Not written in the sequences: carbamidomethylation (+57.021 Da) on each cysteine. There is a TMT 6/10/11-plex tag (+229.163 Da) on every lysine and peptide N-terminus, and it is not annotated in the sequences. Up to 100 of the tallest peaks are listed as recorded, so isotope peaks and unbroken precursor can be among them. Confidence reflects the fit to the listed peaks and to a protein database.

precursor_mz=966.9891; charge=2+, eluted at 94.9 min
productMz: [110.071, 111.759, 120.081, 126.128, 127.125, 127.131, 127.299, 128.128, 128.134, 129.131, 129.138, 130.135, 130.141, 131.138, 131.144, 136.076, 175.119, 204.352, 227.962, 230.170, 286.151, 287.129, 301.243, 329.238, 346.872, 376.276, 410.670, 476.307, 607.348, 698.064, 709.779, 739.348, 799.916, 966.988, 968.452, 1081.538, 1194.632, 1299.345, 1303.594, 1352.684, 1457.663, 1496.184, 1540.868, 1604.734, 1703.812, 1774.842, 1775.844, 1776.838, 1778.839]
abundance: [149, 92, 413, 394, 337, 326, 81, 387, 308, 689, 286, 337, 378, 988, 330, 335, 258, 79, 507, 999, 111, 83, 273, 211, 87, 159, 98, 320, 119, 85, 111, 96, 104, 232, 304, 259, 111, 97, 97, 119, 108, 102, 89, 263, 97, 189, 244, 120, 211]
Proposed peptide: VFMSCNLITGMFQR
Est. probability: 0.99
Close rivals: none found
Chemical formula: C82[13C]4H138N21[15N]O22S3 | Calculated monoisotopic mass: 1931.9623 Da | Error: +0.7 ppm | Share of listed intensity explained: 71% | Species: Drosophila melanogaster | Observed mass: 1931.964 Da | Order taken from the database: S4-L7, T9-G10, M11-Q13
Fragment ions: 120.081 = F immonium | 126.128 = reporter ion | 127.125 = reporter ion | 127.131 = reporter ion | 128.128 = reporter ion | 128.134 = reporter ion | 129.131 = reporter ion | 129.138 = reporter ion | 130.135 = reporter ion | 130.141 = reporter ion | 131.138 = reporter ion | 131.144 = reporter ion | 175.119 = y1+ | 230.170 = cleaved tag | 286.151 = y2-NH3+ | 301.243 = a1+ | 329.238 = b1+ | 476.307 = b2+ | 607.348 = b3+ | 739.348 = y6+ | 966.988 = precursor++ | 1081.538 = b7+ | 1194.632 = b8+ | 1352.684 = b10+ | 1457.663 = y12+ | 1604.734 = y13+

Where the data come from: Sample species: Drosophila melanogaster. The sample: material: embryos; time: 18-24 h after egg laying; extract: anti-HA immunoprecipitation; mixed conditions: BRWD3-HA IP and Oregon-R control IP, 3 replicates each. Proteins were digested with trypsin. The peptide ions were fragmented by HCD; the mass spectrometer was Orbitrap Fusion.